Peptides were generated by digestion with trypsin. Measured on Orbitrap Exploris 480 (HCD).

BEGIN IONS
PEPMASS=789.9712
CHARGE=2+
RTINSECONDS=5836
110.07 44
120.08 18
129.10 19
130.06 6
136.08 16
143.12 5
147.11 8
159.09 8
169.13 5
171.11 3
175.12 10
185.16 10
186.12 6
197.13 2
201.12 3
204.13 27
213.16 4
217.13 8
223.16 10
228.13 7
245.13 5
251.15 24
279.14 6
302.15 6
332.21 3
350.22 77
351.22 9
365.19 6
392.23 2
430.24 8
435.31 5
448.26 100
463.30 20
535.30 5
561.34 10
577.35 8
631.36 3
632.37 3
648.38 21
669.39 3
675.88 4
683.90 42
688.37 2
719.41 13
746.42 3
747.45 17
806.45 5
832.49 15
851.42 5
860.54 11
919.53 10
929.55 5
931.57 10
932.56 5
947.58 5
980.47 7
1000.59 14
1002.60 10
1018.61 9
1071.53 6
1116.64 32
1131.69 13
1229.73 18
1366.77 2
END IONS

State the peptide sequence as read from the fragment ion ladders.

The neutral mass of the precursor (m/z 789.9712, 2+) is 1577.928 Da.

From the C-terminus, the y series, with water plus one proton (19.018) as its origin:
y1 147.11: +128.09 = K
y2 204.13: +57.02 = G
y4 448.26: +244.13 = maybe F + P, or L/I + M; order not shown
y5 561.34: +113.08 = L/I
y6 632.37: +71.03 = A
y7 719.41: +87.04 = S
y8 832.49: +113.08 = L/I
y10 1002.60: +170.11 = maybe A + V, or G + L/I; order not shown
y11 1116.64: +114.04 = N
y12 1229.73: +113.09 = L/I
y13 1366.77: +137.04 = H
MH+ minus the last y ion: 212.17 = maybe L/I + V; order not shown

Reading the b ions from the N-terminus, with a proton (1.007) as the start:
b2 213.16: +212.15 = maybe L/I + V; order not shown
b3 350.22: +137.06 = H
b4 463.30: +113.08 = L/I
b5 577.35: +114.05 = N
b6 648.38: +71.03 = A
b7 747.45: +99.07 = V
b8 860.54: +113.09 = L/I
b9 947.58: +87.04 = S
b10 1018.61: +71.03 = A
b11 1131.69: +113.08 = L/I

Together the steps give [gap 212.15]HLNAVLSAL[gap 244.13]GK, with each open stretch written as its mass. L stands for leucine or isoleucine, which have the same mass.

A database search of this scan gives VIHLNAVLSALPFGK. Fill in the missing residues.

VI accounts for the 212.15 gap (calc. 212.152).
PF accounts for the 244.13 gap (calc. 244.121).
Whole peptide: calculated 1577.929 Da, measured 1577.928.

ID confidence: 99%
Ion assignments: [(110.07, "immonium H"), (120.08, "immonium F"), (129.10, "y1-H2O"), (143.12, "internal AV-CO"), (147.11, "y1"), (171.11, "internal AV"), (185.16, "a2"), (186.12, "y2-H2O"), (201.12, "internal LS"), (204.13, "y2"), (213.16, "b2"), (217.13, "internal PF-CO"), (223.16, "internal IH-CO"), (228.13, "internal LN"), (245.13, "internal PF"), (251.15, "internal IH"), (302.15, "internal PFG"), (332.21, "b3-H2O"), (350.22, "b3"), (365.19, "internal HLN"), (435.31, "a4"), (448.26, "y4"), (463.30, "b4"), (561.34, "y5"), (577.35, "b5"), (631.36, "b6-NH3"), (632.37, "y6"), (648.38, "b6"), (683.90, "y13^2"), (719.41, "y7"), (747.45, "b7"), (832.49, "y8"), (860.54, "b8"), (929.55, "b9-H2O"), (947.58, "b9"), (1000.59, "b10-H2O"), (1002.60, "y10"), (1018.61, "b10"), (1116.64, "y11"), (1131.69, "b11"), (1229.73, "y12"), (1366.77, "y13")]